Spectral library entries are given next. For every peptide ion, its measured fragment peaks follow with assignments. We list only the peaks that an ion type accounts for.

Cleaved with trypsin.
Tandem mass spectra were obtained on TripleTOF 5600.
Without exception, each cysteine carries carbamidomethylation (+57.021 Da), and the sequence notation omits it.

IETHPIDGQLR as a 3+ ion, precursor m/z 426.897
110.0711,1000 imm H / 158.0905,231 y1-NH3+ / 215.1391,194 a2+ / 326.1712,283 b3-H2O+ / 473.2806,602 y4+ / 511.2502,140 int(PIDGQ) / 701.3895,223 y6+ / 780.4397,56 y7-H2O+ / 798.4417,363 y7+ / 1147.5774,308 y10-H2O+
1165.5895,877 y10+
Match probability: 99%